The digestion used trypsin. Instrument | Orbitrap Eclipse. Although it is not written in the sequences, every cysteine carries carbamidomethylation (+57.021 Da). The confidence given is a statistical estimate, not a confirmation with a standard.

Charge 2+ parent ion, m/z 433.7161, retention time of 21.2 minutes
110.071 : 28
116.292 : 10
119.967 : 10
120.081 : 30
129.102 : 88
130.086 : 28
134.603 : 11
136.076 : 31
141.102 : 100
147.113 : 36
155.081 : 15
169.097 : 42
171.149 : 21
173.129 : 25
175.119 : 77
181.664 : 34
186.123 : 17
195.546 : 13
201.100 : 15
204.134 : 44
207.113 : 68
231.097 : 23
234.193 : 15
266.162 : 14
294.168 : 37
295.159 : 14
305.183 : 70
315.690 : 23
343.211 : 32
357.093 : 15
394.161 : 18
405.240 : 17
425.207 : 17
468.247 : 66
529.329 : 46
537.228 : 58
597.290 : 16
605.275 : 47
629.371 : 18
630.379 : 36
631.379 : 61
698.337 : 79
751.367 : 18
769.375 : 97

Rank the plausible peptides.
* PATEYTGK (99%)

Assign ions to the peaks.
y1-H2O 129.102, y1-NH3 130.086, immonium Y 136.076, a2 141.102, y1 147.113, b2 169.097, y2-H2O 186.123, y2 204.134, internal-TE 231.097, y3 305.183, internal-TEY 394.161, parent-NH3++ 425.207, y4 468.247, y5 597.290, y6 698.337, y7-H2O 751.367, y7 769.375